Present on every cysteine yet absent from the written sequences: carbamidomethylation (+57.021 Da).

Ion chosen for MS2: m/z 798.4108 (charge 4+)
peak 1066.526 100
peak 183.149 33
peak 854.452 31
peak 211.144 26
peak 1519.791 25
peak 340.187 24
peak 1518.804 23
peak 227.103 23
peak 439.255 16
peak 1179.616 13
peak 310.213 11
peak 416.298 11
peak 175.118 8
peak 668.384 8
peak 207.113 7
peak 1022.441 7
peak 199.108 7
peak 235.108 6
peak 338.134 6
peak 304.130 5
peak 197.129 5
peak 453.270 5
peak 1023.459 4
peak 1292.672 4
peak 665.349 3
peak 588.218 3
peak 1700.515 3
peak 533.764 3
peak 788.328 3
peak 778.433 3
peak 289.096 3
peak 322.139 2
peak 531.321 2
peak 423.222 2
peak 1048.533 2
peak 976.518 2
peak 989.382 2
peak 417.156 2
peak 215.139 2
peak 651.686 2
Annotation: y1 +R 175.118; y3 +LK 416.298; y4 +D 531.321; y5 +H 668.384; y7 +GE 854.452; y9 +PD 1066.526; y9(2+) 533.764; y10 +L 1179.616; y11 +I 1292.672; y13 +PE 1518.804; b2 +YA 235.108; b3 +S 322.139; b9 1022.441; y9-H2O 1048.533; b3-H2O 304.130; a2 207.113; internal PI-CO 183.149; internal VP 197.129; internal EP-CO 199.108; internal PI 211.144; internal EP 227.103; internal CQ 289.096; internal IVP 310.213; internal PEI 340.187; internal CQQ 417.156; internal PIVE 439.255; internal PEIL 453.270; internal PIVEPE 665.349
Candidate: YASICQQNGIVPIVEPEILPDGEHDLKR
Confidence: 90%
Error: +0.4 ppm
Explained intensity: 87%
Bonds covered: 12 of 27
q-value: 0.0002

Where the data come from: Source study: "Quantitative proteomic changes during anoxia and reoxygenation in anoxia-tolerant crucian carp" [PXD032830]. Sample conditions: organism: Carassius carassius. Protein cleavage by trypsin. Mass spectrometer used: Q Exactive.